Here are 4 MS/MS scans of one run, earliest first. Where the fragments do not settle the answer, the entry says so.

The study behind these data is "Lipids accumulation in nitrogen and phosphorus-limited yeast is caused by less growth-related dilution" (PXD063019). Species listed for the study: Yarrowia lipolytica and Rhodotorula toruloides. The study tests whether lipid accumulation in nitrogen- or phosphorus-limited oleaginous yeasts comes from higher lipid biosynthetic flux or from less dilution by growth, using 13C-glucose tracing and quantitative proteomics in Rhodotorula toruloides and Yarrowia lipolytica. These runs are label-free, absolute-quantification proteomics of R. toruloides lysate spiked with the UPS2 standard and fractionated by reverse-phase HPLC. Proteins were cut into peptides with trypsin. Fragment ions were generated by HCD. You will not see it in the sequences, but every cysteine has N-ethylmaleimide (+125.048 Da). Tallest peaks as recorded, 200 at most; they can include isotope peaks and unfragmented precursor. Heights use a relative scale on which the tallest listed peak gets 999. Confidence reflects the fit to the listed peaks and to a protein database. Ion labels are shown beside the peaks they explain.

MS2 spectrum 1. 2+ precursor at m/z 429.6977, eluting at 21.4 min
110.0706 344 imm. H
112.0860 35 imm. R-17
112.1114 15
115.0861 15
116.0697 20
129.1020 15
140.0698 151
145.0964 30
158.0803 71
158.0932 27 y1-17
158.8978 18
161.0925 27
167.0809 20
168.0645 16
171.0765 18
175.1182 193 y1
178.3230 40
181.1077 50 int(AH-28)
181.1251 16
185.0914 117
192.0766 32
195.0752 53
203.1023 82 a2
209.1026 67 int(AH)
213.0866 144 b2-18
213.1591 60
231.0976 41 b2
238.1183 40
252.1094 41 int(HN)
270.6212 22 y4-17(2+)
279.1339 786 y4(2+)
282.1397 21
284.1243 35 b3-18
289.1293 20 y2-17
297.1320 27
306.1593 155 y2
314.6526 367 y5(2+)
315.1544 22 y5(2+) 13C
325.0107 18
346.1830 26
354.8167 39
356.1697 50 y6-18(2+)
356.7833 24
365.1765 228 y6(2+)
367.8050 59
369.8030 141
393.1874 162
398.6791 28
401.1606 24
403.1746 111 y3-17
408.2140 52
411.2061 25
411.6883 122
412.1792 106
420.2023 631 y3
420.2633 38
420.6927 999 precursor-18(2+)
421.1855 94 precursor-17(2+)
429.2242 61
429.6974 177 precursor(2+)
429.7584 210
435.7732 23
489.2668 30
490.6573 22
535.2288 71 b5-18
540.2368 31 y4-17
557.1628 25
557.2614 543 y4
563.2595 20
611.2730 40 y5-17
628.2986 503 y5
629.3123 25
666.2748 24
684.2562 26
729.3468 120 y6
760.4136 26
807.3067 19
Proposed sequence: ETAHNMR (confident)
Elemental formula: C33H55N13O12S; Termini: one end was not made by the enzyme

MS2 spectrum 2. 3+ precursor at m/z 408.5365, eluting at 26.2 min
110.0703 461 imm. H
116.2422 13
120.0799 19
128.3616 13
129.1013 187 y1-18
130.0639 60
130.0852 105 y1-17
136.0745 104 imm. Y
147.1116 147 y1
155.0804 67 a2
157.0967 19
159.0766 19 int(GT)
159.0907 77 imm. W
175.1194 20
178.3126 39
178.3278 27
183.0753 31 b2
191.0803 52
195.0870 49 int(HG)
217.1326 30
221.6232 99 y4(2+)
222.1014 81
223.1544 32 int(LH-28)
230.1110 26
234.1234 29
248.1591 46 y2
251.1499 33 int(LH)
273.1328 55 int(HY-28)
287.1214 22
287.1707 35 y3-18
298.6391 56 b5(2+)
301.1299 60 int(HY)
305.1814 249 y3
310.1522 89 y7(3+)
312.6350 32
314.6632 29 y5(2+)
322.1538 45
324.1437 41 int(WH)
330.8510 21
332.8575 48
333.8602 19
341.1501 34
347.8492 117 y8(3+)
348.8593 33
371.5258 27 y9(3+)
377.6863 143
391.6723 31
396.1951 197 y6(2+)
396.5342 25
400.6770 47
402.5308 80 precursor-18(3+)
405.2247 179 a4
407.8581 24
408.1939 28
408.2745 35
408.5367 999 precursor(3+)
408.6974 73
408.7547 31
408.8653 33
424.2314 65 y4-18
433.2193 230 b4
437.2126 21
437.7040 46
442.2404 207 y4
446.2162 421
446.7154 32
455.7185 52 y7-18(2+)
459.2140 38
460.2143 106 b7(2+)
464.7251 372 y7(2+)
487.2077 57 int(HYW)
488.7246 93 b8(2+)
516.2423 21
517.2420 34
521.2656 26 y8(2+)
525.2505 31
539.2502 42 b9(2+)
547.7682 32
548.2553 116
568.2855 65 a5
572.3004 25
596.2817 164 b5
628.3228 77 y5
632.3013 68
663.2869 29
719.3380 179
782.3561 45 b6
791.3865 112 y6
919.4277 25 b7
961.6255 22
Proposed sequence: (pyro)-EALHYWHGTK (likely)

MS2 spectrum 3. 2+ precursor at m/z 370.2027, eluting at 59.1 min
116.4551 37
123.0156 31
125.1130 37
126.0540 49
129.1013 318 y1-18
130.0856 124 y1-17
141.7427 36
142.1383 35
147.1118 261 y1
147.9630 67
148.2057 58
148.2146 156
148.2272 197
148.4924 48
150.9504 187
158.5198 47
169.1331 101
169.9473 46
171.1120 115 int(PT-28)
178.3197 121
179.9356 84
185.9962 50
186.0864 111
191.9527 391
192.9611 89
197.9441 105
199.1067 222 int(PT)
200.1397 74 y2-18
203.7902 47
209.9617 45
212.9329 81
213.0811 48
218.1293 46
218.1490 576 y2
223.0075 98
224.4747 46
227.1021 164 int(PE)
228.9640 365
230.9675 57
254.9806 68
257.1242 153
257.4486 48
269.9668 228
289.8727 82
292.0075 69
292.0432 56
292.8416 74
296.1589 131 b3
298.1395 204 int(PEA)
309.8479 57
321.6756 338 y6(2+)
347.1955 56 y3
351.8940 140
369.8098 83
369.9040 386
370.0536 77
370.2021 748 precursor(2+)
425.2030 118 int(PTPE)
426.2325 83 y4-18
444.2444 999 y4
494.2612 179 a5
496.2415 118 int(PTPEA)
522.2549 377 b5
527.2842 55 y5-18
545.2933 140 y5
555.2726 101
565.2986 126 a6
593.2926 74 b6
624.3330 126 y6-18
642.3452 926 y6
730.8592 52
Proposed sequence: PPTPEAK (confident)
Elemental formula: C33H54N8O11; Protein: Uncharacterized protein (FGENESH: predicted gene_5.73, A0A0K3CDJ5); Termini: one end was not made by the enzyme

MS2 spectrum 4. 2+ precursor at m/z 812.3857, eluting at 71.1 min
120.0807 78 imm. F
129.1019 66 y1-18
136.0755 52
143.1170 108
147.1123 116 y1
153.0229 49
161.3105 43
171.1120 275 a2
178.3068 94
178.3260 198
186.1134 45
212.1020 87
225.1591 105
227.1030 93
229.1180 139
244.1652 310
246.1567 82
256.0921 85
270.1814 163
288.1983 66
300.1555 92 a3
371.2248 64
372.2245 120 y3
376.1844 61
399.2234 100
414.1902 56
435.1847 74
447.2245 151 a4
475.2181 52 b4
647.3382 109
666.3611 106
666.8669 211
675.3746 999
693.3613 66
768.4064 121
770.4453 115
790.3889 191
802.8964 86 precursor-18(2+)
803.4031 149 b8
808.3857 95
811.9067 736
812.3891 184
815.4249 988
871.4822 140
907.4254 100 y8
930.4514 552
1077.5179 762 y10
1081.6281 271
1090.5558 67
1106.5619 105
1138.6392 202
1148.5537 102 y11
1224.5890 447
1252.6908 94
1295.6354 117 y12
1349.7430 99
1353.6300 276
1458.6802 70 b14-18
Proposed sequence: TPEFAGLSAFDDPQK at M+1 (confident)
Elemental formula: C73H107N17O25